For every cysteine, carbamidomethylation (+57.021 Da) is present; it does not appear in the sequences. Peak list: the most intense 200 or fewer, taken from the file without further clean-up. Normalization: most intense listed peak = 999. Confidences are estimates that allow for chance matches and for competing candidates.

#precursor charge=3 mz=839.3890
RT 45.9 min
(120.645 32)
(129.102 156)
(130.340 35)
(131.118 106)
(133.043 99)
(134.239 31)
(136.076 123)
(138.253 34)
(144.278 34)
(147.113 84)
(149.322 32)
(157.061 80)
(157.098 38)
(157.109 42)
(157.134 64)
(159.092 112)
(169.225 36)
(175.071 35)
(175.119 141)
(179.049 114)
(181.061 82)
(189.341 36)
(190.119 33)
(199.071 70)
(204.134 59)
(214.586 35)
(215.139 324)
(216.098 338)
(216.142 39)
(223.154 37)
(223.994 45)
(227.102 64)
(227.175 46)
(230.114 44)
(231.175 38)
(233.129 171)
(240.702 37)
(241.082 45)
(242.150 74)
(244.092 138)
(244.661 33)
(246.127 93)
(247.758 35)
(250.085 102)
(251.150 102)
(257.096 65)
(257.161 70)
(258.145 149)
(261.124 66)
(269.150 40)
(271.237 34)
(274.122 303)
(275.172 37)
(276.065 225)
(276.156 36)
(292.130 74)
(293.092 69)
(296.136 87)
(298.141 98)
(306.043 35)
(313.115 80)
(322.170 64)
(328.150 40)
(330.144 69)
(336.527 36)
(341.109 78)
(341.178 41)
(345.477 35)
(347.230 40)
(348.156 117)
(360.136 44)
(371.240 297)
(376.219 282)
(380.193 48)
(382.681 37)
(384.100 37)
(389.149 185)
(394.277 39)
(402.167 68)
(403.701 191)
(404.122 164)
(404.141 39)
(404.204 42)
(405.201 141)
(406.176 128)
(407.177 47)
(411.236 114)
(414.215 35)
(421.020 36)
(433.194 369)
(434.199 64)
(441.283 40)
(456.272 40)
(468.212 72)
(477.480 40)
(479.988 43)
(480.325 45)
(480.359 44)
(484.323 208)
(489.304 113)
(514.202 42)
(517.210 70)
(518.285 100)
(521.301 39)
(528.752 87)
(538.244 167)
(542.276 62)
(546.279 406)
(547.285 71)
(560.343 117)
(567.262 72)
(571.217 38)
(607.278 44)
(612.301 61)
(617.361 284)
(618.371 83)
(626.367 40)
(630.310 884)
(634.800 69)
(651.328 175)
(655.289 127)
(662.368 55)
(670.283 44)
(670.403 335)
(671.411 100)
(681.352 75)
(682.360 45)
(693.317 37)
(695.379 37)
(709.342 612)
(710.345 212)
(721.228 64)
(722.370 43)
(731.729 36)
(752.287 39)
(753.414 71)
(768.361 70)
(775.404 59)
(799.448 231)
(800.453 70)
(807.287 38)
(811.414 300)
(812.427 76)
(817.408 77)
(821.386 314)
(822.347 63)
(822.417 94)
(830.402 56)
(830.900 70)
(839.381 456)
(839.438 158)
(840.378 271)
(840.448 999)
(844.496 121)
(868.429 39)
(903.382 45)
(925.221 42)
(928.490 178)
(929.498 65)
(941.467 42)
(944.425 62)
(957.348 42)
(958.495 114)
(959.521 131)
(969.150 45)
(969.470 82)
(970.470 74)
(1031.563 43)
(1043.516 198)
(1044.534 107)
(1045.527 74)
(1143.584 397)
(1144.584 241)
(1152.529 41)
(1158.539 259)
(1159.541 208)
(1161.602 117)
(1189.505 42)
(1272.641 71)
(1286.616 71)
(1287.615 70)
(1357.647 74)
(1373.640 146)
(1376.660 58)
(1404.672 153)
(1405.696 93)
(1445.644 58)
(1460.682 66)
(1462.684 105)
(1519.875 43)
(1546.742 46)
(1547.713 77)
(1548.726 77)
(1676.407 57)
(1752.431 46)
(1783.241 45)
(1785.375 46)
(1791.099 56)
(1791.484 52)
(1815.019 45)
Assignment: ASHHIYPYSSSQDDEEWLRPV
Posterior probability: 0.99
Modified residues: none; Formula: C112H158N30O37; Theoretical neutral mass: 2515.1404 Da; Mass error: +1.9 ppm; Backbone bonds with an ion: 17 of 20; Protein: SWI/SNF complex subunit SMARCC1 (SMARCC1, Q92922); Position in protein: 202-222; Organism: Homo sapiens; Order not fixed by the main ion series: A1-H3, P20-V21
Annotated peaks: 136.08 is immonium Y; 159.09 is immonium W; 215.14 is y2; 216.14 is y2 13C; 296.14 is b3; 330.14 is internal PYS-H2O; 348.16 is internal PYS; 371.24 is y3; 403.70 is b7^2; 404.20 is b7^2 13C; 405.20 is a4; 414.22 is internal HIY; 433.19 is b4; 434.20 is b4 13C; 456.27 is internal WLR; 484.32 is y4; 518.29 is a5; 528.75 is b9^2; 546.28 is b5; 547.29 is b5 13C; 634.80 is y10-H2O^2; 670.40 is y5; 671.41 is y5 13C; 681.35 is a6; 682.36 is a6 13C; 709.34 is b6; 710.35 is b6 13C; 799.45 is y6; 800.45 is y6 13C; 928.49 is y7; 929.50 is y7 13C; 941.47 is a8; 969.47 is b8; 970.47 is b8 13C; 1043.52 is y8; 1158.54 is y9; 1159.54 is y9 13C; 1286.62 is y10; 1287.62 is y10 13C; 1373.64 is y11; 1460.68 is y12; 1547.71 is y13; 1548.73 is y13 13C

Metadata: In terms of species, the sample is from Homo sapiens. The sample: clinical group: histologically normal; time: adult; material: monocytes; extract: basic reversed-phase peptide fractionation; method: basic reversed-phase fractionation, LTQ Orbitrap Elite; fraction: 07. Precursors were fragmented using HCD.